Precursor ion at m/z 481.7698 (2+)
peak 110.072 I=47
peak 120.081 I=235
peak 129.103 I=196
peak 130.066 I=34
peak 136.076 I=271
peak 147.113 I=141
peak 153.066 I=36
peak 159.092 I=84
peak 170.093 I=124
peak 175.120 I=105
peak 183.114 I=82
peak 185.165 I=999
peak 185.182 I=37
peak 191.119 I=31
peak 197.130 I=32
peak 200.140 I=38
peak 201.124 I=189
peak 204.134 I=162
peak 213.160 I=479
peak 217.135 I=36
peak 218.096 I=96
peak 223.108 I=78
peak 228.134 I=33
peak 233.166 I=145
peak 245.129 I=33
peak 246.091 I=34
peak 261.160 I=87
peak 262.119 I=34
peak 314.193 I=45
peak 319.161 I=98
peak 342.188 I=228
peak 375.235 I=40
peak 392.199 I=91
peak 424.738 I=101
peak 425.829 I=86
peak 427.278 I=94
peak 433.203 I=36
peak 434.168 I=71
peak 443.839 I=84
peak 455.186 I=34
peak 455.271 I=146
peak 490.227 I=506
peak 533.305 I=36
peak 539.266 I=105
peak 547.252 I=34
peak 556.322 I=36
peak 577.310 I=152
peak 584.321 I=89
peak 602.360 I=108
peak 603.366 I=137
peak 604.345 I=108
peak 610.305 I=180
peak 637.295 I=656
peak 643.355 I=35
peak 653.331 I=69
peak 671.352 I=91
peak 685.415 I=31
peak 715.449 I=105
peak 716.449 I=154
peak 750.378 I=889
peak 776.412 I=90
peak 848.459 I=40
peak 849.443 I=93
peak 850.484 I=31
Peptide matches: {"LVLFGNDGK": "very high"}
Chemical formula: C44H71N11O13; Bond coverage: 8 of 8; Species: Homo sapiens
Identified fragments: 147.113 [y(1)], 204.134 [y(2)], 319.161 [y(3)], 433.203 [y(4)], 490.227 [y(5)], 637.295 [y(6)], 750.378 [y(7)], 849.443 [y(8)], 213.160 [b(2)], 129.103 [y(1)-H2O], 185.165 [a(2)], 233.166 [internal LF-CO], 261.160 [internal LF], 434.168 [internal FGND], 120.081 [imm(F)]

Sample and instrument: In terms of species, the sample is from Homo sapiens. Fragmentation used: HCD.